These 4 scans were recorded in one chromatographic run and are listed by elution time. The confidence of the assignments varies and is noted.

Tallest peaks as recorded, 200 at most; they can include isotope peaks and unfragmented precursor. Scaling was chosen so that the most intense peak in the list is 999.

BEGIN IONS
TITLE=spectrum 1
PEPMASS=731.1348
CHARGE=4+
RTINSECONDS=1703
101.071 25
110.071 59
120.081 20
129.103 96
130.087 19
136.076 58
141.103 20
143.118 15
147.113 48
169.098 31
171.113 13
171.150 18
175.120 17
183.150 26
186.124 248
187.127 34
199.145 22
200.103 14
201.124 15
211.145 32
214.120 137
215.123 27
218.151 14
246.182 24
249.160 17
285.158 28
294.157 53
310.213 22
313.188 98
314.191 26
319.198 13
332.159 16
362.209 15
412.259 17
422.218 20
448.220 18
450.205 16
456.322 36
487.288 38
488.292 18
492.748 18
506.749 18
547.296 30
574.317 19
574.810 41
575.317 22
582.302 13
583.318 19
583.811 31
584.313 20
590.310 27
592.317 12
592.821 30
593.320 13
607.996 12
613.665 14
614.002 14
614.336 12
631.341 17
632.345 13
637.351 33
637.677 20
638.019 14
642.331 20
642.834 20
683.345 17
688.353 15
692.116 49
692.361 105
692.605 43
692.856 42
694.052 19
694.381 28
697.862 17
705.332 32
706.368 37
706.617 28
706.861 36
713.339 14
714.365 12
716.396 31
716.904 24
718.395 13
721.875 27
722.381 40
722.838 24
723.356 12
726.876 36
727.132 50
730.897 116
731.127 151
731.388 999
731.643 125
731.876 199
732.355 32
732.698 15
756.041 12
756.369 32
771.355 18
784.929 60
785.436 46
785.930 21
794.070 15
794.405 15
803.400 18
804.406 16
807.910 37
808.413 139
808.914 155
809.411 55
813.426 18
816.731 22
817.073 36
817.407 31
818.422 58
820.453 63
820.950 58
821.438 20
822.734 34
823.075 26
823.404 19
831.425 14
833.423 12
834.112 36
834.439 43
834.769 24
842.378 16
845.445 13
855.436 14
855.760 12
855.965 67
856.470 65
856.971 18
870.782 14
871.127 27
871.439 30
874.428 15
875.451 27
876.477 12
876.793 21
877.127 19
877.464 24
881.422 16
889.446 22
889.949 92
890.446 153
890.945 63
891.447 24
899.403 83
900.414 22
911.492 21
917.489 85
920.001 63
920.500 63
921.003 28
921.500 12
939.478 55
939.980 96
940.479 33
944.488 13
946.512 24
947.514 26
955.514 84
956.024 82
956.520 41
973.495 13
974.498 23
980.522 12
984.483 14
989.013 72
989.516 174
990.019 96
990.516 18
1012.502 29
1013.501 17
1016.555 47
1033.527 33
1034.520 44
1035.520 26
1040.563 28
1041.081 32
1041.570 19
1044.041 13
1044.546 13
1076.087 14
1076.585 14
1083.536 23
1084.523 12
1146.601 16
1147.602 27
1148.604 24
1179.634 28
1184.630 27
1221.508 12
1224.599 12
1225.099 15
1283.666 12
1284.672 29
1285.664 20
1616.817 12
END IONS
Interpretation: VGHQGEYAGIAQAAHSARGDAFALSPLVK
Confidence in the match: confident
Interpreted peaks:
  147.113 y1+
  246.182 y2+
  456.322 y4+
  716.396 y14++
  784.929 y15++
  820.453 y16++
  547.296 y16+++
  855.965 y17++
  920.001 y18++
  613.665 y18+++
  955.514 y19++
  637.351 y19+++
  1040.563 y21++
  694.052 y21+++
  1076.087 y22++
  834.112 y25+++
  876.793 y26+++
  692.116 y27++++
  706.368 y28++++
  294.157 b3+
  422.218 b4+
  771.355 b7+
  842.378 b8+
  899.403 b9+
  450.205 b9++
  1012.502 b10+
  506.749 b10++
  1083.536 b11+
  756.041 b23+++
  822.734 b25+++
  130.087 y1-NH3+
  911.492 y18-NH3++
  946.512 y19-H2O++
  1224.599 b25-H2O++
  129.103 a2+
  726.876 precursor-NH3++++
  310.213 int PLV
  313.188 int IAQ
  101.071 immonium Q
  110.071 immonium H
  120.081 immonium F
  136.076 immonium Y
  314.191 int IAQ 13C
  614.002 y18+++ 13C
  614.336 y18+++ 13C2
  692.361 y27++++ 13C
  694.381 y21+++ 13C
  706.617 y28++++ 13C
  727.132 precursor-NH3++++ 13C
  785.436 y15++ 13C
  820.950 y16++ 13C
  823.075 b25+++ 13C
  823.404 b25+++ 13C2
  834.439 y25+++ 13C
  834.769 y25+++ 13C2
  856.470 y17++ 13C
  856.971 y17++ 13C2
  877.127 y26+++ 13C
  877.464 y26+++ 13C2
  900.414 b9+ 13C
  920.500 y18++ 13C
  921.003 y18++ 13C2
  921.500 y18++ 13C3
  956.024 y19++ 13C
  956.520 y19++ 13C2
  1013.501 b10+ 13C
  1076.585 y22++ 13C
  1225.099 b25-H2O++ 13C

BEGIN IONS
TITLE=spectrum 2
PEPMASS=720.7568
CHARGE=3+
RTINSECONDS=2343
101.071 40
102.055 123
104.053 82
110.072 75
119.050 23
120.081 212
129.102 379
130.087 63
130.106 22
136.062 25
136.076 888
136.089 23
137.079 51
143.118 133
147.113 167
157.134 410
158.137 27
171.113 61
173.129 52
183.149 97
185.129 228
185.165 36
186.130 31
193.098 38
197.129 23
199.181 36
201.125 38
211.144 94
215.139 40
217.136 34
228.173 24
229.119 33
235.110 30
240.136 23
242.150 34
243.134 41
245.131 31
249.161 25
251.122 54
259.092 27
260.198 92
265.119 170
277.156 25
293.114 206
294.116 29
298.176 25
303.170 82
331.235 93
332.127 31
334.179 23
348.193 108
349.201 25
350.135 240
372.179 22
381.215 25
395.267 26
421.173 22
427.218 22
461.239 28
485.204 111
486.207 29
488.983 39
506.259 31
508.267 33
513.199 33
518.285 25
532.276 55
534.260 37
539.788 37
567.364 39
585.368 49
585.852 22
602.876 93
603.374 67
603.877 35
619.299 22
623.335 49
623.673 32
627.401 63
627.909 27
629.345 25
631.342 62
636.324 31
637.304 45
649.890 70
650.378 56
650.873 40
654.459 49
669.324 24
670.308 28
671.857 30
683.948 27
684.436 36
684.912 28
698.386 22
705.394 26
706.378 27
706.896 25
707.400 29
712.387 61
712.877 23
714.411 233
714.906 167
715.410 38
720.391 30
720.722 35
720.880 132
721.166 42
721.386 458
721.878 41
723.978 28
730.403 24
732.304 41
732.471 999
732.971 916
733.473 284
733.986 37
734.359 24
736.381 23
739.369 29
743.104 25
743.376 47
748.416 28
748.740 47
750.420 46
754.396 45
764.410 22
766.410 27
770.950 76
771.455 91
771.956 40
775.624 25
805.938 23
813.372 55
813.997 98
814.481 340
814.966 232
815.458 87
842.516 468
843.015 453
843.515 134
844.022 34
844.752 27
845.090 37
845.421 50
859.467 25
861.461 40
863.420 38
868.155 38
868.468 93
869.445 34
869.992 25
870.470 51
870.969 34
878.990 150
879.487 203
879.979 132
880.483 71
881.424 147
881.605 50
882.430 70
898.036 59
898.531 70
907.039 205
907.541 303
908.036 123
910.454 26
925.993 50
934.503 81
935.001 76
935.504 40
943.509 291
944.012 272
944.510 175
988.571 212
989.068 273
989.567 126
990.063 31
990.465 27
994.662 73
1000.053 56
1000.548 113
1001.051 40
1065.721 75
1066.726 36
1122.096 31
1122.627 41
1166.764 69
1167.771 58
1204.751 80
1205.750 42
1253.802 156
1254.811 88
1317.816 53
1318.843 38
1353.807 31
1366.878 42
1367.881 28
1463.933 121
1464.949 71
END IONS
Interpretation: ALYEGYPLSTALARPLIAIK
Confidence in the match: confident
Interpreted peaks:
  147.113 y1+
  260.198 y2+
  331.235 y3+
  654.459 y6+
  881.605 y8+
  1065.721 y10+
  1166.764 y11+
  1253.802 y12+
  627.401 y12++
  1366.878 y13+
  683.948 y13++
  1463.933 y14+
  732.471 y14++
  813.997 y15++
  842.516 y16++
  907.039 y17++
  988.571 y18++
  185.129 b2+
  348.193 b3+
  534.260 b5+
  129.102 y1-H2O+
  130.087 y1-NH3+
  898.036 y17-H2O++
  157.134 a2+
  506.259 a5+
  173.129 int LS-CO
  183.149 int PL-CO
  201.125 int LS
  211.144 int PL
  249.161 int LY-CO
  265.119 int YE-CO
  277.156 int LY
  293.114 int YE
  298.176 int PLS
  332.127 int YEG-H2O
  350.135 int YEG
  395.267 int PLIA
  461.239 int YPLS
  513.199 int YEGY
  102.055 immonium E
  136.076 immonium Y
  130.106 y1-H2O+ 13C
  137.079 immonium Y 13C
  158.137 a2+ 13C
  294.116 int YE 13C
  627.909 y12++ 13C
  732.971 y14++ 13C
  733.473 y14++ 13C2
  843.015 y16++ 13C
  843.515 y16++ 13C2
  844.022 y16++ 13C3
  898.531 y17-H2O++ 13C
  907.541 y17++ 13C
  908.036 y17++ 13C2
  989.068 y18++ 13C
  989.567 y18++ 13C2
  990.063 y18++ 13C3
  1066.726 y10+ 13C
  1167.771 y11+ 13C
  1254.811 y12+ 13C
  1367.881 y13+ 13C

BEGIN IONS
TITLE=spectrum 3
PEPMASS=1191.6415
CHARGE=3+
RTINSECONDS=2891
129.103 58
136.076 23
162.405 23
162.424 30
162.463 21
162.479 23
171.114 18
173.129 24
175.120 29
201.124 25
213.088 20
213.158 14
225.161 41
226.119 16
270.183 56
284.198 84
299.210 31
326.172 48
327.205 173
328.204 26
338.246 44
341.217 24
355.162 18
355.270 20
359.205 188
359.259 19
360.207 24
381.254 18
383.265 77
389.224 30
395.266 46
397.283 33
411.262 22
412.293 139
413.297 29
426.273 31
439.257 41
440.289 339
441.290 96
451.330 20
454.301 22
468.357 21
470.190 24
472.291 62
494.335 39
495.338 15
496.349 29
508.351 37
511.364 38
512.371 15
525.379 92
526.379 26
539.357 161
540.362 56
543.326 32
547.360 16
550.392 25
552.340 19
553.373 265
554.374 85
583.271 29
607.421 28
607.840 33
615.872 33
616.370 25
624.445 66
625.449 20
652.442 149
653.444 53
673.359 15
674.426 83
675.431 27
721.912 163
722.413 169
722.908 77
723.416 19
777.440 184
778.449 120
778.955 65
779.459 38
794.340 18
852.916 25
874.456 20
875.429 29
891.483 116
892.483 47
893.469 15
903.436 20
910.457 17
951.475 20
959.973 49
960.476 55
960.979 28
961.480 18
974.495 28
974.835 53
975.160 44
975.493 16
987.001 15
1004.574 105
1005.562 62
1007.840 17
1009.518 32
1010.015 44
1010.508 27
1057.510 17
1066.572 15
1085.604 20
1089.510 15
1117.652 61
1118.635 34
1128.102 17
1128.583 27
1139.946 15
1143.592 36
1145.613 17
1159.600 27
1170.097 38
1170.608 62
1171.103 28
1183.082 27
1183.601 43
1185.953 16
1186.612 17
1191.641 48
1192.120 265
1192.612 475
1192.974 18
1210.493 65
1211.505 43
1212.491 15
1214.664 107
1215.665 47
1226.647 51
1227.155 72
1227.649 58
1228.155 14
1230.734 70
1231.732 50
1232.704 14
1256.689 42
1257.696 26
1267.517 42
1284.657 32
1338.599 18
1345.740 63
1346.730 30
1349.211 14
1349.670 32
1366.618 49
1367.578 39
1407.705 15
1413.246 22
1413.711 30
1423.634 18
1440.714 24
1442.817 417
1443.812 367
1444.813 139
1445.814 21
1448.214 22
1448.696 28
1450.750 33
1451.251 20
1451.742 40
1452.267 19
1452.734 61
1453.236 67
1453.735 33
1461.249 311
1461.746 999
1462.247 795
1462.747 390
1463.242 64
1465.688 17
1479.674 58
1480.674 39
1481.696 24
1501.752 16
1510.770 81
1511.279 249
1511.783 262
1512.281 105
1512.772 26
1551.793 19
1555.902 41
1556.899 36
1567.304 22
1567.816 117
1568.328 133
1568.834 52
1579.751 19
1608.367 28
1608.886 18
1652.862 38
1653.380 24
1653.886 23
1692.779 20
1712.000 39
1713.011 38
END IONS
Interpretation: GVIGLIVPQEDLPYTEDGVIPDLIINPHAIPSR with a sodium ion in place of a proton (+21.982 Da); the site is not settled
Confidence in the match: probable
Interpreted peaks:
  175.120 y1+
  359.205 y3+
  472.291 y4+
  543.326 y5+
  777.440 y7+
  389.224 y7++
  891.483 y8+
  1004.574 y9+
  1117.652 y10+
  1230.734 y11+
  615.872 y11++
  1442.817 y13+
  721.912 y13++
  1555.902 y14+
  1712.000 y16+
  1170.097 y21++
  1226.647 y22++
  1461.249 y26++
  1510.770 y27++
  1567.304 y28++
  270.183 b3+
  327.205 b4+
  440.289 b5+
  553.373 b6+
  652.442 b7+
  874.456 y8-NH3+
  1452.734 y26-NH3++
  129.103 a2+
  299.210 a4+
  412.293 a5+
  525.379 a6+
  624.445 a7+
  1191.641 precursor+++
  171.114 int IG
  213.088 int PD
  226.119 int PQ
  284.198 int IGL
  326.172 int DLP
  341.217 int IIN
  355.162 int PQE
  383.265 int VIGL
  397.283 int IGLI
  439.257 int IPDL
  454.301 int LIIN
  470.190 int PQED
  552.340 int PDLII
  583.271 int PQEDL
  136.076 immonium Y
  360.207 y3+ 13C
  413.297 a5+ 13C
  441.290 b5+ 13C
  526.379 a6+ 13C
  554.374 b6+ 13C
  616.370 y11++ 13C
  625.449 a7+ 13C
  653.444 b7+ 13C
  722.413 y13++ 13C
  722.908 y13++ 13C2
  723.416 y13++ 13C3
  778.449 y7+ 13C
  779.459 y7+ 13C2
  892.483 y8+ 13C
  1170.608 y21++ 13C
  1171.103 y21++ 13C2
  1227.155 y22++ 13C
  1227.649 y22++ 13C2
  1228.155 y22++ 13C3
  1231.732 y11+ 13C
  1443.812 y13+ 13C
  1444.813 y13+ 13C2
  1445.814 y13+ 13C3
  1453.236 y26-NH3++ 13C
  1453.735 y26-NH3++ 13C2
  1461.746 y26++ 13C
  1462.247 y26++ 13C2
  1462.747 y26++ 13C3
  1511.279 y27++ 13C
  1511.783 y27++ 13C2
  1512.281 y27++ 13C3
  1556.899 y14+ 13C
  1713.011 y16+ 13C

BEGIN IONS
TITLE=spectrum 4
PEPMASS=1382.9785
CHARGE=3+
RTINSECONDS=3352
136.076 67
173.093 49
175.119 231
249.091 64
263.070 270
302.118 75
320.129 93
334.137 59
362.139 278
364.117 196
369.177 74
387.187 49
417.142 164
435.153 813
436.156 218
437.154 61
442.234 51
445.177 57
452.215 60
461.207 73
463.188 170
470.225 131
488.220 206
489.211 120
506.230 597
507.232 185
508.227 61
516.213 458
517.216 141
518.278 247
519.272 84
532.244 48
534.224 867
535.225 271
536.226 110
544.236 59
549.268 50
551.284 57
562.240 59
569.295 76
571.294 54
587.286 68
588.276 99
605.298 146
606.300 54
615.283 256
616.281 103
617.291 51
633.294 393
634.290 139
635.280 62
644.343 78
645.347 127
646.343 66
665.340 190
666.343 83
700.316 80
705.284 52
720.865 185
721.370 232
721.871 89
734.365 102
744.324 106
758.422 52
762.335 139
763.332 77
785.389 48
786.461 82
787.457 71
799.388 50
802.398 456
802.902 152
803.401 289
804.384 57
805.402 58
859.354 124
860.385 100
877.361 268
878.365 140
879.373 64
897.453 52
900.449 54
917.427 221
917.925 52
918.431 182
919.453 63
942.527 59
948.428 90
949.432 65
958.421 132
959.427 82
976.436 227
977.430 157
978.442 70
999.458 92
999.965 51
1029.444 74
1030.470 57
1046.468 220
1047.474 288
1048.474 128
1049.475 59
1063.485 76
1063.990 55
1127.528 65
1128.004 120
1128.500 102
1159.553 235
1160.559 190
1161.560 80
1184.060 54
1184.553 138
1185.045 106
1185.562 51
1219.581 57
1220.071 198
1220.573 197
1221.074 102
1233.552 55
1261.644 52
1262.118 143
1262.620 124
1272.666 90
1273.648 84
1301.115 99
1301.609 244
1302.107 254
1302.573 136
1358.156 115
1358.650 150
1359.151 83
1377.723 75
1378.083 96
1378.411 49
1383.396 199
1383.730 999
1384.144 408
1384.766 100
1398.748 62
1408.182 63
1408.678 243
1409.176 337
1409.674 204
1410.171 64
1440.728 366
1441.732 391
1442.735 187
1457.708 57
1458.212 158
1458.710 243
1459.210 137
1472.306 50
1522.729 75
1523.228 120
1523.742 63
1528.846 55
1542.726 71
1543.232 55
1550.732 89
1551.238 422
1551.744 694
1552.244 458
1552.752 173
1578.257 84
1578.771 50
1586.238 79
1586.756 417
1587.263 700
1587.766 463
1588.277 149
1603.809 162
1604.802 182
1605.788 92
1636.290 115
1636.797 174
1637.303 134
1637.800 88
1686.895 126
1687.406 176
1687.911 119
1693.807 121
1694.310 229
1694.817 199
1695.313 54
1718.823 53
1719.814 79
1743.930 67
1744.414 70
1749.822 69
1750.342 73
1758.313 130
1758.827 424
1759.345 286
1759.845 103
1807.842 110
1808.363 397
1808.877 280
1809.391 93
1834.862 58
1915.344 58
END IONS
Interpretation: ATM[Oxidation]DVVEDVAGEVTLYALEQYDDYPALLEDHFGGSQR[Methyl]
Confidence in the match: unlikely
Interpreted peaks:
  518.278 y5+
  665.340 y6+
  802.398 y7+
  917.427 y8+
  1046.468 y9+
  1159.553 y10+
  1440.728 y13+
  720.865 y13++
  1603.809 y14+
  1718.823 y15+
  1127.528 y19++
  1184.060 y20++
  1219.581 y21++
  1301.115 y22++
  1408.182 y24++
  1457.708 y25++
  1550.732 y27++
  1586.238 y28++
  173.093 b2+
  320.129 b3+
  435.153 b4+
  534.224 b5+
  633.294 b6+
  762.335 b7+
  877.361 b8+
  976.436 b9+
  1047.474 b10+
  1233.552 b12+
  1586.756 y14-NH3+
  302.118 b3-H2O+
  417.142 b4-H2O+
  470.225 b5-CH4SO+
  516.213 b5-H2O+
  569.295 b6-CH4SO+
  615.283 b6-H2O+
  744.324 b7-H2O+
  859.354 b8-H2O+
  958.421 b9-H2O+
  1029.444 b10-H2O+
  1834.862 b33-H2O++
  506.230 a5+
  605.298 a6+
  249.091 int TM[Oxidation]
  263.070 int M[Oxidation]D
  362.139 int M[Oxidation]DV
  364.117 int TM[Oxidation]D
  387.187 int GEVT
  442.234 int ALEQ
  461.207 int M[Oxidation]DVV
  463.188 int TM[Oxidation]DV
  136.076 immonium Y
  436.156 b4+ 13C
  507.232 a5+ 13C
  517.216 b5-H2O+ 13C
  535.225 b5+ 13C
  536.226 b5+ 13C2
  606.300 a6+ 13C
  616.281 b6-H2O+ 13C
  666.343 y6+ 13C
  721.370 y13++ 13C
  721.871 y13++ 13C2
  763.332 b7+ 13C
  803.401 y7+ 13C
  878.365 b8+ 13C
  879.373 b8+ 13C2
  918.431 y8+ 13C
  959.427 b9-H2O+ 13C
  1048.474 b10+ 13C
  1049.475 b10+ 13C2
  1160.559 y10+ 13C
  1161.560 y10+ 13C2
  1184.553 y20++ 13C
  1185.045 y20++ 13C2
  1301.609 y22++ 13C
  1302.107 y22++ 13C2
  1441.732 y13+ 13C
  1442.735 y13+ 13C2
  1458.212 y25++ 13C
  1458.710 y25++ 13C2
  1459.210 y25++ 13C3
  1587.766 y14-NH3+ 13C
  1604.802 y14+ 13C
  1719.814 y15+ 13C

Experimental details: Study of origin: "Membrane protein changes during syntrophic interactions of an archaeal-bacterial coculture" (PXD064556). The study's record names Nitratidesulfovibrio vulgaris str. Hildenborough and Methanococcus maripaludis S2. Sample details: treatment: monoculture; material: whole cells; medium: CCMA medium, anaerobic, 37 °C; time: stationary phase. Proteolysis was carried out with trypsin. Mass spectrometer Orbitrap Exploris 480, fragmentation HCD.